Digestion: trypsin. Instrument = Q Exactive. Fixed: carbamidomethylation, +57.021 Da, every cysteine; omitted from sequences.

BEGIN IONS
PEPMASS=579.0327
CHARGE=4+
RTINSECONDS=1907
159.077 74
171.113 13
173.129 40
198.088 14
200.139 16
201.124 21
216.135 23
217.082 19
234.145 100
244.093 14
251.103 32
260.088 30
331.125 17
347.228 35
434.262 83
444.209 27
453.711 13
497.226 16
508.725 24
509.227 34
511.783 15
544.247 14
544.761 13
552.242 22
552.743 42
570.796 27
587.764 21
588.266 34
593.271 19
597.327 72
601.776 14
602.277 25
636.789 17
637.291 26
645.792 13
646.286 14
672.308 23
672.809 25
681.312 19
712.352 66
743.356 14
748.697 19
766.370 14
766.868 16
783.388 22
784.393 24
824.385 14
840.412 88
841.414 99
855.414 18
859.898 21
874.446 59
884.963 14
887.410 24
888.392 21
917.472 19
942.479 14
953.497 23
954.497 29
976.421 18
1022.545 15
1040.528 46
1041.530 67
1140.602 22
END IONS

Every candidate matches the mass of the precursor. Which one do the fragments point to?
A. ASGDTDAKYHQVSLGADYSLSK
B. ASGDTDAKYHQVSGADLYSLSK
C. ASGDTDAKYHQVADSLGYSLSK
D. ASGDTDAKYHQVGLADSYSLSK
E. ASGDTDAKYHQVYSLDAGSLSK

Candidate A, ASGDTDAKYHQVSLGADYSLSK. Matched fragment ions of the b and y series: 14 for A, 11 for B, 11 for C, 11 for D and 9 for E.

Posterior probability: 0.99
Ions assigned: b2 (159.08); int. LG (171.11); int. SL-CO (173.13); b3-H2O (198.09); int. AK (200.14); int. SL (201.12); y2-H2O (216.14); int. DT (217.08); y2 (234.15); int. GAD (244.09); int. YS (251.10); int. SGD (260.09); b4 (331.13); y3 (347.23); y4 (434.26); b11++ (587.76); y5 (597.33); b12++ (637.29); y6 (712.35); y7-NH3 (766.37); y7 (783.39); y14++ (784.39); y8 (840.41); y9 (953.50); y10 (1040.53)